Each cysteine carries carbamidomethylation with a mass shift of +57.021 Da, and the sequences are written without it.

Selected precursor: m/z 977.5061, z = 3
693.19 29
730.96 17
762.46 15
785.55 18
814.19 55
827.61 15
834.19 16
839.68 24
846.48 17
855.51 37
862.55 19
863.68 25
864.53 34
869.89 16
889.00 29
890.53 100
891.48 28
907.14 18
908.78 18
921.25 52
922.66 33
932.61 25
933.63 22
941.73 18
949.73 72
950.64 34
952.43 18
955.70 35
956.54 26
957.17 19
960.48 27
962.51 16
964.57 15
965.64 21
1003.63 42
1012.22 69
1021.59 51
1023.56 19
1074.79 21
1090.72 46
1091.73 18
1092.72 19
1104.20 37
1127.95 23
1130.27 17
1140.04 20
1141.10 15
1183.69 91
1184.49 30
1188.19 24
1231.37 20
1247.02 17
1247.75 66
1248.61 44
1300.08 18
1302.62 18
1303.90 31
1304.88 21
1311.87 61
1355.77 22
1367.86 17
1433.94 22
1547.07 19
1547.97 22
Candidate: GM[Oxidation]QHSDLAYLDHLETLSLPFSVVLTK
How sure: 0.99
Mods: oxidation on M2 | Theoretical neutral mass: 2929.4895 Da | Precursor mass error: +2.4 ppm | Intensity explained: 39% | Backbone bonds with an ion: 11 of 25
Peak assignments: 785.55 = b7 or b21-H2O^3+, 814.19 = b14^2+, 864.53 = b15^2+, 890.53 = y8, 891.48 = y8 M+1, 921.25 = b16^2+, 955.70 = b17-H2O^2+, 964.57 = b17^2+, 1003.63 = y9, 1012.22 = b18-H2O^2+, 1090.72 = y10, 1091.73 = y10 M+1, 1130.27 = y20^2+, 1231.37 = y22^2+, 1247.75 = b11, 1248.61 = b11 M+1, 1300.08 = y23^2+, 1433.94 = y13, 1547.07 = y14, 1547.97 = y14 M+1

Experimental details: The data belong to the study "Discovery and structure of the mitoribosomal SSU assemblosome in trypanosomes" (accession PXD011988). Species: Trypanosoma brucei brucei TREU927. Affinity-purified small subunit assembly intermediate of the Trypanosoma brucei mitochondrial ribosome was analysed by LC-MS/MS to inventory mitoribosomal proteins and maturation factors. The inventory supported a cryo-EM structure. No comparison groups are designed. Cleavage enzyme: trypsin. The instrument in this experiment was LTQ Orbitrap Elite. Fragments were measured at unit resolution, so match them within 0.5 m/z.